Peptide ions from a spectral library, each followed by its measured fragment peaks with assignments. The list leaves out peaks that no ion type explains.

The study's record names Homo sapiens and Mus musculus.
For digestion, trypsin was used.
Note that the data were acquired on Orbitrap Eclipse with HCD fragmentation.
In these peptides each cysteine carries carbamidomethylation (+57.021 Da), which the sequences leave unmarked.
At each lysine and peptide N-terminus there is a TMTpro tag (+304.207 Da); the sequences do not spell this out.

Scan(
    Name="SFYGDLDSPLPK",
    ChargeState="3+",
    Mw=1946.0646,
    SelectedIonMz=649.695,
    peaks=[
    (120.08,13,"imm F"),
    (136.08,136,"imm Y"),
    (157.10,28,"SP-CO internal"),
    (173.06,10,"GD internal"),
    (183.15,154,"PL-CO internal"),
    (185.09,35,"SP internal"),
    (201.12,39,"DL-CO internal"),
    (203.07,21,"DS internal"),
    (211.14,46,"PL internal"),
    (229.12,47,"DL internal"),
    (274.69,204,"y2^2+"),
    (286.14,11,"GDL internal"),
    (298.18,15,"SPL internal"),
    (305.21,81,"cleaved tag"),
    (336.12,41,"YGD internal"),
    (344.15,12,"DLD internal"),
    (364.25,15,"a1"),
    (392.25,128,"b1"),
    (401.17,15,"GDLD internal"),
    (451.32,273,"y1"),
    (511.32,47,"a2"),
    (521.30,38,"b2-H2O"),
    (539.32,318,"b2"),
    (548.37,999,"y2"),
    (661.46,40,"y3"),
    (674.38,64,"a3"),
    (702.38,156,"b3"),
    (758.51,67,"y4"),
    (759.40,102,"b4"),
    (845.54,10,"y5"),
    (856.42,14,"b5-H2O"),
    (874.43,690,"b5"),
    (959.51,12,"a6"),
    (987.51,64,"b6"),
    (1084.53,13,"b7-H2O"),
    (1102.54,133,"b7"),
    (1161.57,28,"a8"),
    (1171.56,146,"b8-H2O"),
    (1189.57,85,"b8")
]
)
Posterior probability: 99%

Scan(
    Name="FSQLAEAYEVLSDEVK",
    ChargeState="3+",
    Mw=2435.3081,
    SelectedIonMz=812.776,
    peaks=[
    (136.08,432,"imm Y"),
    (157.13,12,"LA-CO internal"),
    (173.09,24,"AE-CO internal"),
    (183.11,30,"LS-H2O internal"),
    (185.13,28,"LA internal"),
    (185.16,34,"VL-CO internal"),
    (201.09,264,"AE internal"),
    (201.12,64,"LS internal"),
    (203.07,37,"SD internal"),
    (207.11,129,"AY-CO internal"),
    (213.16,23,"VL internal"),
    (229.12,33,"EV internal"),
    (235.11,105,"AY internal"),
    (245.08,35,"DE internal"),
    (265.12,62,"YE-CO internal"),
    (272.12,68,"AEA internal"),
    (293.11,242,"YE internal"),
    (298.14,24,"LSD-H2O internal"),
    (305.21,91,"cleaved tag"),
    (314.17,63,"LAE internal"),
    (316.15,19,"LSD internal"),
    (332.11,52,"SDE internal"),
    (346.14,12,"EAY-H2O internal"),
    (364.15,84,"EAY internal"),
    (392.18,30,"YEV internal"),
    (424.29,38,"a1"),
    (431.18,16,"SDEV internal"),
    (445.19,21,"LSDE internal"),
    (451.32,819,"y1"),
    (452.28,176,"b1"),
    (493.19,19,"EAYE internal"),
    (521.30,45,"b2-H2O"),
    (539.32,96,"b2"),
    (550.39,351,"y2"),
    (639.38,56,"a3"),
    (649.36,82,"b3-H2O"),
    (661.42,66,"y3-H2O"),
    (667.37,999,"b3"),
    (679.43,185,"y3"),
    (752.46,80,"a4"),
    (762.45,15,"b4-H2O"),
    (763.43,20,"b4-NH3"),
    (776.45,13,"y4-H2O"),
    (780.46,677,"b4"),
    (794.46,191,"y4"),
    (823.50,26,"a5"),
    (833.48,12,"b5-H2O"),
    (834.47,15,"b5-NH3"),
    (851.49,402,"b5"),
    (863.48,42,"y5-H2O"),
    (881.49,322,"y5"),
    (952.54,51,"a6"),
    (963.51,13,"b6-NH3"),
    (976.56,23,"y6-H2O"),
    (980.54,504,"b6"),
    (994.57,136,"y6"),
    (1023.58,27,"a7"),
    (1033.56,26,"b7-H2O"),
    (1051.57,621,"b7"),
    (1093.64,38,"y7"),
    (1186.64,22,"a8"),
    (1214.64,71,"b8"),
    (1222.68,14,"y8"),
    (1343.68,120,"b9"),
    (1442.75,17,"b10")
]
)
Posterior probability: 99%